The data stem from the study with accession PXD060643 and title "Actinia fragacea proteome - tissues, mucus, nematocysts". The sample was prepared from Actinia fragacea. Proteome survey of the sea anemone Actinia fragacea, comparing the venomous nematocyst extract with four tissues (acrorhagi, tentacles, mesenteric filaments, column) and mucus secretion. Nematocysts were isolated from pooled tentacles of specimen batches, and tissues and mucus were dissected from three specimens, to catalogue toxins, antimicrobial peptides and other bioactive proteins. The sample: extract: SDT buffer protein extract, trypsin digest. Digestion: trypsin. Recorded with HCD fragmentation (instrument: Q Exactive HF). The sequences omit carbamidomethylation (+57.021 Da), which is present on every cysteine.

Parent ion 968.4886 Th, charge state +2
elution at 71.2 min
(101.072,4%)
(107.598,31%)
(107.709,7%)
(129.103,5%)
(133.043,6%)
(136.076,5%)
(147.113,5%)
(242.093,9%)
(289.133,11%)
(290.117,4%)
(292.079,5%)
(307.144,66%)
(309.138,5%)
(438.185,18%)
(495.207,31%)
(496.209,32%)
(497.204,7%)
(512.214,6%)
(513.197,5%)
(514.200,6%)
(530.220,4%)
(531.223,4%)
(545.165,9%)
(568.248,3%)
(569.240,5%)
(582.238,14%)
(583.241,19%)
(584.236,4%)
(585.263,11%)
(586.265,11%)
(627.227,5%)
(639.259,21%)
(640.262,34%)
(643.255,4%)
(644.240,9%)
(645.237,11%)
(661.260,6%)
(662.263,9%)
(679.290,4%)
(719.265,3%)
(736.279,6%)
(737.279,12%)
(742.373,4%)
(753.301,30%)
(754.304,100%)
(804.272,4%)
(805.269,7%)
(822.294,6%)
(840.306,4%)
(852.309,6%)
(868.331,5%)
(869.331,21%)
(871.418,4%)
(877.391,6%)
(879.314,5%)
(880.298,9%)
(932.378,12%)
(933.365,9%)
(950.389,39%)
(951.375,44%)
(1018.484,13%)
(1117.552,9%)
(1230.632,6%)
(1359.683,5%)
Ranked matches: unidentified